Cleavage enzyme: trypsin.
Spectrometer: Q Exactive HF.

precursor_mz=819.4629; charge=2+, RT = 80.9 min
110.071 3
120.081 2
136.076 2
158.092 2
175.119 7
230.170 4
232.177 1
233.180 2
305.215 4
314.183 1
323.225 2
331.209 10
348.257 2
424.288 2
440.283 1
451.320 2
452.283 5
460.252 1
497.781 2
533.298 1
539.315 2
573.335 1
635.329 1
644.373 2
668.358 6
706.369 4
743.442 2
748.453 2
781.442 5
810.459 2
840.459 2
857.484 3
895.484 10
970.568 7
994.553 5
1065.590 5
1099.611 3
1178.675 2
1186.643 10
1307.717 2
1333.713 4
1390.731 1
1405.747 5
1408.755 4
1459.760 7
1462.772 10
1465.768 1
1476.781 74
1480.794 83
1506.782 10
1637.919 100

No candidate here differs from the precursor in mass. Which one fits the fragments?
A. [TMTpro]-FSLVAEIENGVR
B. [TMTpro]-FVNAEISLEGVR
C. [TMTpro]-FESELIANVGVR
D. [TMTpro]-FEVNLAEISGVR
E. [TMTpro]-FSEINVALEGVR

[TMTpro]-FSEINVALEGVR, option E.

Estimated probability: 99%
Annotation: 175.119: y(1), 331.209: y(3), 460.252: y(4), 573.335: y(5), 644.373: y(6), 743.442: y(7), 857.484: y(8), 970.568: y(9), 1099.611: y(10), 1186.643: y(11), 452.283: b(1), 539.315: b(2), 668.358: b(3), 781.442: b(4), 895.484: b(5), 994.553: b(6), 1065.590: b(7), 1178.675: b(8), 1307.717: b(9), 158.092: y(1)-NH3, 314.183: y(3)-NH3, 840.459: y(8)-NH3, 424.288: a(1), 810.459: parent-H2O++, 1637.919: parent, 120.081: immonium F, 305.215: whole tag